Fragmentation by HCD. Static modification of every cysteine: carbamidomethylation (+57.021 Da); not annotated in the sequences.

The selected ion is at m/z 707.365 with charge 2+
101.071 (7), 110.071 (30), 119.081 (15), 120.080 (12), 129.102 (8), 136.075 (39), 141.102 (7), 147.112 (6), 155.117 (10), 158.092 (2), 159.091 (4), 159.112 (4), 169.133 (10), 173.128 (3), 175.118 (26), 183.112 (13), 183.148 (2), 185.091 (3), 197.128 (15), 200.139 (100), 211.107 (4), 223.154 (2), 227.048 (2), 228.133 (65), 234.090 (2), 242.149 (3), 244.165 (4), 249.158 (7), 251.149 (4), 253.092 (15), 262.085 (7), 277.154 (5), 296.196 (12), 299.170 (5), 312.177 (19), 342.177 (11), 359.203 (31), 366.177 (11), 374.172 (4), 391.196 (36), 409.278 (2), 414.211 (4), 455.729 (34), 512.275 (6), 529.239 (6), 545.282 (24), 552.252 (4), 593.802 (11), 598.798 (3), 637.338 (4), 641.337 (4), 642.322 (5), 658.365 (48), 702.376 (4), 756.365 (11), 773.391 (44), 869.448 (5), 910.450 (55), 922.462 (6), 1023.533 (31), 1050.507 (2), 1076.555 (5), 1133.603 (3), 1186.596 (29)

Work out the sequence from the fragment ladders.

Charge 2+ and m/z 707.365 put the neutral mass of the precursor at 1412.715 Da.

Start at 19.018 (water plus a proton) and follow the y series from the C-terminus:
y1 175.118: +156.100 = R
y3 359.203: +184.085 = a gap that may be P + S (this step gives no order)
y4 545.282: +186.079 = W
y5 658.365: +113.083 = L/I
y6 773.391: +115.026 = D
y7 910.450: +137.059 = H
y8 1023.533: +113.083 = L/I
y9 1186.596: +163.063 = Y
Step from the last y ion to MH+: 227.13 = a gap that may be A + R, or L/I + N, or Q + V (this step gives no order)

Start at 1.007 (a proton) and follow the b series from the N-terminus:
b2 228.133: +227.126 = a gap that may be A + R, or L/I + N, or Q + V (this step gives no order)
b3 391.196: +163.063 = Y
b5 641.337: +250.141 = a gap that may be H + L/I (this step gives no order)
b6 756.365: +115.028 = D
b7 869.448: +113.083 = L/I

The steps fix [gap 227.126]YLHDLW[gap 184.085]R, where a mass stands for residues that they leave open. I and L are not distinguished.

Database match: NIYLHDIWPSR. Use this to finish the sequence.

227.126 Da is NI, whose residues add up to 227.127.
184.085 Da is PS, whose residues add up to 184.085.
Peptide mass: 1412.720 Da (calculated).

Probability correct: 99%
Fragment matches: 175.118 -> y1 | 359.203 -> y3 | 545.282 -> y4 | 658.365 -> y5 | 773.391 -> y6 | 910.450 -> y7 | 455.729 -> y7++ | 1023.533 -> y8 | 512.275 -> y8++ | 1186.596 -> y9 | 593.802 -> y9++ | 228.133 -> b2 | 391.196 -> b3 | 641.337 -> b5 | 756.365 -> b6 | 869.448 -> b7 | 158.092 -> y1-NH3 | 342.177 -> y3-NH3 | 211.107 -> b2-NH3 | 374.172 -> b3-NH3 | 200.139 -> a2 | 185.091 -> PS internal | 223.154 -> LH-CO internal | 249.158 -> IY-CO internal | 251.149 -> LH internal | 253.092 -> HD internal | 277.154 -> IY internal | 366.177 -> LHD internal | 414.211 -> YLH internal | 529.239 -> YLHD internal | 552.252 -> HDIW internal | 110.071 -> immonium H | 136.075 -> immonium Y | 159.091 -> immonium W